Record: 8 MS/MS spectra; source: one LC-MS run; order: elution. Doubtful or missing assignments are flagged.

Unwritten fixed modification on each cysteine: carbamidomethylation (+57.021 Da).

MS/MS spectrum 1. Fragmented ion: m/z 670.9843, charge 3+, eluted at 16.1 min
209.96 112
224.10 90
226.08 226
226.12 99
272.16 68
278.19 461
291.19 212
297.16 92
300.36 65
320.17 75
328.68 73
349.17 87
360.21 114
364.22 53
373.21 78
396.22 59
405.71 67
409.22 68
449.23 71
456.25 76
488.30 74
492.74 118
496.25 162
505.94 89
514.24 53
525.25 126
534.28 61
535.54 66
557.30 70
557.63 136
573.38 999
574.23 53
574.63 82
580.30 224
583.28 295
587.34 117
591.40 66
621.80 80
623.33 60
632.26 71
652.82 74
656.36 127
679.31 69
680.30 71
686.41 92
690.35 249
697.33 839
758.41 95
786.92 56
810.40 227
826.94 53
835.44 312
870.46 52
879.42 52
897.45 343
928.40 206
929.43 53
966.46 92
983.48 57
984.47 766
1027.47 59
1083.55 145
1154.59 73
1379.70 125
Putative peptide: no peptide assigned
Precursor neutral mass: 2009.931 Da

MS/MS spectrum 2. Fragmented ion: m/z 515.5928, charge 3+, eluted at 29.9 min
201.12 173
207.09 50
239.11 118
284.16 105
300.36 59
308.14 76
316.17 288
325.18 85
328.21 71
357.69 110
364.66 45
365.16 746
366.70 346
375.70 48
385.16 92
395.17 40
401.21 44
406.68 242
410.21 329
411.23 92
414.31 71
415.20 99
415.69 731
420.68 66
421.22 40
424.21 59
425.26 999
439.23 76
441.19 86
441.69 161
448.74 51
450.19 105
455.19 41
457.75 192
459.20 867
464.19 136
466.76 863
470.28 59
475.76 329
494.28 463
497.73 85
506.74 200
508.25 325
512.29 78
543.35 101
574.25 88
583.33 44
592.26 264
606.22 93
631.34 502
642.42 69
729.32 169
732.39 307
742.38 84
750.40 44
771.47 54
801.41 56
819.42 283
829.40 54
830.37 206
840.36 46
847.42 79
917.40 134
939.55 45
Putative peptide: T(ph)PTPEPAEVETR(+6)K(+4)
Chance of being right: 0.50
Also possible: TPT(ph)PEPAEVETR(+6)K(+4) (prob. 0.20); something unlisted (prob. 0.30)
Precursor neutral mass: 1543.757 Da
Labelled peaks (best match): 414.31 = y3; 470.28 = y8(2+); 543.35 = y4; 583.33 = y10(2+); 606.22 = b5; 642.42 = y5; 771.47 = y6; 939.55 = y8

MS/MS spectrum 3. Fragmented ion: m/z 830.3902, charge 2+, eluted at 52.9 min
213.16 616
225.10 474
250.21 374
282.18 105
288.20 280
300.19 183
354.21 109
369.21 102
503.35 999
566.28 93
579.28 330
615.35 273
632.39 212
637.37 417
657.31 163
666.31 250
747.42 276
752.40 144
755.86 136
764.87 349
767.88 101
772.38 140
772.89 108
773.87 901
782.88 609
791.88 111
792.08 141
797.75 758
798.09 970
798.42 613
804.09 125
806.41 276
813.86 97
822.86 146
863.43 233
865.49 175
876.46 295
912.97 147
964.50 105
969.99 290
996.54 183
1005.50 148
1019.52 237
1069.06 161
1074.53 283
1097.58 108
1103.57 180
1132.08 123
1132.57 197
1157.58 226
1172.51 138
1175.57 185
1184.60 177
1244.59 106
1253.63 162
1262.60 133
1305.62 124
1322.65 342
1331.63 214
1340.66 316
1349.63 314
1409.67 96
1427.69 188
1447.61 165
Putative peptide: VLSSTS(ph)EEDEPGVVK(+4)
Chance of being right: 0.98
Also possible: -
Precursor neutral mass: 1658.766 Da
Labelled peaks: 213.16 = b2; 250.21 = y2; 282.18 = b3-H2O; 300.19 = b3; 369.21 = b4-H2O; 503.35 = y5; 632.39 = y6; 747.42 = y7; 876.46 = y8; 1005.50 = y9; 1074.53 = y10-H3PO4; 1172.51 = y10; 1175.57 = y11-H3PO4; 1262.60 = y12-H3PO4; 1349.63 = y13-H3PO4; 1447.61 = y13

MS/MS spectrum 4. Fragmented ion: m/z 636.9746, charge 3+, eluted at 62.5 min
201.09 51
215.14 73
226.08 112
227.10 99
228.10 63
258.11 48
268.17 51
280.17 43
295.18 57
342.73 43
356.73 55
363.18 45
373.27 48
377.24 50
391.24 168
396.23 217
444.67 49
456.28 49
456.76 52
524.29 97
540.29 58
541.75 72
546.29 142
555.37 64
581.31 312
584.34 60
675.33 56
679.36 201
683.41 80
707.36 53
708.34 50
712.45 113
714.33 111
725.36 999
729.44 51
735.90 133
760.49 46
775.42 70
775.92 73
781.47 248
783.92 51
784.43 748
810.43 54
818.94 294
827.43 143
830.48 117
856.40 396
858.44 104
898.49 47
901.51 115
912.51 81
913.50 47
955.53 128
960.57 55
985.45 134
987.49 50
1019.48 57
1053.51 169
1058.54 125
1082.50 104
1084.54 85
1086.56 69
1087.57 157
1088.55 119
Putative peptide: SSS(ph)PIR(+6)LPEMSGGQTNR(+6)
Chance of being right: 0.95
Also possible: -
Precursor neutral mass: 1907.902 Da
Labelled peaks: 227.10 = int PE; 295.18 = y2; 363.18 = y7(2+); 373.27 = int PIR(+6); 396.23 = y3; 524.29 = y4; 541.75 = y10(2+); 581.31 = y5; 679.36 = y12(2+); 707.36 = y7-H2O; 708.34 = y7-NH3; 712.45 = int PIR(+6)LPE; 714.33 = b6; 725.36 = y7; 729.44 = b7-H3PO4; 735.90 = y13(2+); 775.42 = y14-H2O(2+); 775.92 = y14-NH3(2+); 784.43 = y14(2+); 818.94 = y15-H3PO4(2+); 827.43 = b7; 856.40 = y8; 955.53 = b9-H3PO4; 985.45 = y9; 1053.51 = b9; 1082.50 = y10; 1086.56 = b10-H3PO4

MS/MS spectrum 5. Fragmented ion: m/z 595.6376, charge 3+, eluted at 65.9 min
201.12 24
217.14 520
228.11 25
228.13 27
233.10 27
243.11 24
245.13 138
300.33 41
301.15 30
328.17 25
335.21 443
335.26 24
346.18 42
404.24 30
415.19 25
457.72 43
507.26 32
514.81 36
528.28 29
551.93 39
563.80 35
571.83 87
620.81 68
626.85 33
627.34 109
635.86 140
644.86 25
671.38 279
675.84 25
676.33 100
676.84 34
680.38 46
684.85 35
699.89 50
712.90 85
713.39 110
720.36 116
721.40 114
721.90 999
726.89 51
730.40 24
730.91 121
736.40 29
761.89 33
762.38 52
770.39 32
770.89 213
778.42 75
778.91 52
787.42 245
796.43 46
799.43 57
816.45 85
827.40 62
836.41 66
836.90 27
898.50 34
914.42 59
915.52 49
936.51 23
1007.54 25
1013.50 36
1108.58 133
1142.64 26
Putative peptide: LMTAQNLVSYR(+6)S(ph)PGR(+6)
Chance of being right: 0.95
Also possible: -
Precursor neutral mass: 1783.891 Da
Labelled peaks: 217.14 = a2; 228.13 = int NL; 233.10 = int MT; 243.11 = int QN; 245.13 = b2; 301.15 = int TAQ; 328.17 = b3-H2O; 335.21 = y3; 346.18 = b3; 404.24 = y4-H3PO4; 415.19 = int TAQN; 457.72 = y7(2+); 507.26 = y8(2+); 514.81 = y9-H3PO4(2+); 563.80 = y9(2+); 571.83 = y10-H3PO4(2+); 620.81 = y10(2+); 635.86 = y11-H3PO4(2+); 671.38 = y12-H3PO4(2+); 675.84 = y11-H2O(2+); 676.33 = y11-NH3(2+); 684.85 = y11(2+); 720.36 = y12(2+); 721.90 = y13-H3PO4(2+); 761.89 = y13-H2O(2+); 762.38 = y13-NH3(2+); 770.89 = y13(2+); 787.42 = y14-H3PO4(2+); 816.45 = y7-H3PO4; 827.40 = y6; 836.41 = y14(2+); 914.42 = y7; 915.52 = y8-H3PO4; 1013.50 = y8; 1108.58 = y9-H2O; 1142.64 = y10-H3PO4

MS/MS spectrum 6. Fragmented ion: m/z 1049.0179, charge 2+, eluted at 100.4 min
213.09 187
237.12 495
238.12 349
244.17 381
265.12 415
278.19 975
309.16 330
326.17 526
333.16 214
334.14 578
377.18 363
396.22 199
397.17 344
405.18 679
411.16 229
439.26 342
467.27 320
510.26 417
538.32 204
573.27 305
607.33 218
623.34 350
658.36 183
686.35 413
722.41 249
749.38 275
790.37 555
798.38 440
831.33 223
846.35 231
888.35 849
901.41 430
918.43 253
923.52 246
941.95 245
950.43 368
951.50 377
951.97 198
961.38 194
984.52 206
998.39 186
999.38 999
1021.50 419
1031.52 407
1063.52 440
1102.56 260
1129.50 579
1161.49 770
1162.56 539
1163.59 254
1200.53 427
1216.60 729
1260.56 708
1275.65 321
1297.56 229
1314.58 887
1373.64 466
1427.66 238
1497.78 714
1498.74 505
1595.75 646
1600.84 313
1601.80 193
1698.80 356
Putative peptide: LTPSPDIIVLSDNEASS(ph)PR(+6)
Chance of being right: 0.90
Also possible: LTPSPDIIVLSDNEAS(ph)SPR(+6) (prob. 0.10)
Precursor neutral mass: 2096.021 Da
Labelled peaks (best match): 278.19 = y2; 326.17 = int PDI; 397.17 = int PSPD; 510.26 = int PSPDI; 538.32 = int PDIIV; 623.34 = int PSPDII; 846.35 = y7; 941.95 = y17(2+); 950.43 = y9-H3PO4; 961.38 = y8; 1063.52 = y10-H3PO4; 1161.49 = y10; 1260.56 = y11; 1275.65 = y12-H3PO4; 1373.64 = y12; 1600.84 = y15-H3PO4; 1698.80 = y15

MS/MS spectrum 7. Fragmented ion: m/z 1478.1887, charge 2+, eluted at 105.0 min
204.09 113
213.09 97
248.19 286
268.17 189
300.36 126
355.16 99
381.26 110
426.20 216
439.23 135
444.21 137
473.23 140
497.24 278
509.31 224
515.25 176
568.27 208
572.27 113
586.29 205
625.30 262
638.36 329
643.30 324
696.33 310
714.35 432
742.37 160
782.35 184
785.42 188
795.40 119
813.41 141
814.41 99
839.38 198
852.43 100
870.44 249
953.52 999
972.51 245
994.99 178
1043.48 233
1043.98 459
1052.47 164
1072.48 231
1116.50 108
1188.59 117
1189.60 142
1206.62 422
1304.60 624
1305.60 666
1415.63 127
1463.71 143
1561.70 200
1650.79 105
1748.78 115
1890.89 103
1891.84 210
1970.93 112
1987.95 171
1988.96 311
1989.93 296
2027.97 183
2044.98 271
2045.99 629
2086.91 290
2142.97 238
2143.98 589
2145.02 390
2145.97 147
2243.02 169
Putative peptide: ETAAAAAGAVGPPGSWGAEPSS(ph)PAFEQLSR(+6)
Chance of being right: 0.85
Also possible: ETAAAAAGAVGPPGSWGAEPS(ph)SPAFEQLSR(+6) (prob. 0.15)
Precursor neutral mass: 2954.363 Da
Labelled peaks (best match): 213.09 = b2-H2O; 268.17 = y2; 355.16 = b4-H2O; 381.26 = y3; 426.20 = b5-H2O; 444.21 = b5; 497.24 = b6-H2O; 509.31 = y4; 515.25 = b6; 568.27 = b7-H2O; 586.29 = b7; 625.30 = b8-H2O; 638.36 = y5; 643.30 = b8; 696.33 = b9-H2O; 714.35 = b9; 785.42 = a10; 795.40 = b10-H2O; 813.41 = b10; 852.43 = b11-H2O; 870.44 = b11; 953.52 = y8; 1043.48 = y19(2+); 1043.98 = y19(2+) M+1; 1206.62 = y11-H3PO4; 1304.60 = y11; 1305.60 = y11 M+1; 1415.63 = y12-H2O; 1561.70 = y14; 1891.84 = y17; 1987.95 = y19-H3PO4; 1988.96 = y19-H3PO4 M+1; 2044.98 = y20-H3PO4; 2045.99 = y20-H3PO4 M+1; 2142.97 = y20; 2143.98 = y20 M+1

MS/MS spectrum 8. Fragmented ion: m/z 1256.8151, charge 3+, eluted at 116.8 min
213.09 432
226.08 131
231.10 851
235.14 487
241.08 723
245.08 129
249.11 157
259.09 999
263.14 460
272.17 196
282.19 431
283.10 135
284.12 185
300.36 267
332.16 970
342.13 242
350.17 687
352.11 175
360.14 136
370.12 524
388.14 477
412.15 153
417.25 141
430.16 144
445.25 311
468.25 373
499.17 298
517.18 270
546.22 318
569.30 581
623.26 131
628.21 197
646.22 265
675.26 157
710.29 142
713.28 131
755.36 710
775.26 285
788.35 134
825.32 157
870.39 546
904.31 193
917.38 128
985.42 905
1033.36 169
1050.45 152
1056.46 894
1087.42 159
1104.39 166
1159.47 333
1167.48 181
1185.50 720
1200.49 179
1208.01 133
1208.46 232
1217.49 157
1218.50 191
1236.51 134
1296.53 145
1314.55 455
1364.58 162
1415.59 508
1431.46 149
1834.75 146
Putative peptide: ENGEPDAFDELFDADGDGES(ph)YTEEADDGETGETR(+6)
Chance of being right: 0.85
Also possible: something unlisted (prob. 0.15)
Precursor neutral mass: 3767.423 Da
Labelled peaks: 226.08 = b2-H2O; 282.19 = y2; 283.10 = b3-H2O; 284.12 = int GEP; 342.13 = int EPD; 360.14 = int TEE; 412.15 = b4-H2O; 430.16 = b4; 468.25 = y4; 546.22 = int PDAFD; 569.30 = y5; 713.28 = b7; 755.36 = y7; 870.39 = y8; 917.38 = y17-H3PO4(2+); 985.42 = y9; 1056.46 = y10; 1185.50 = y11; 1217.49 = b11; 1218.50 = b11 M+1; 1296.53 = y12-H2O; 1314.55 = y12; 1364.58 = b12; 1415.59 = y13

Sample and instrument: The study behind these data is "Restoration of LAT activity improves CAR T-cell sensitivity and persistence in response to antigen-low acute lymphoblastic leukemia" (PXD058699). Source organism: Homo sapiens. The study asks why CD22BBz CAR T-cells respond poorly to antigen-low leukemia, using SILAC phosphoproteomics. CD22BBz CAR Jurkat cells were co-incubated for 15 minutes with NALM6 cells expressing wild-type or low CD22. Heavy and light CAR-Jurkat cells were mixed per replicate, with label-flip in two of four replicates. Proteins were cut into peptides with trypsin. Fragmentation by HCD; spectra measured on Q Exactive HF-X.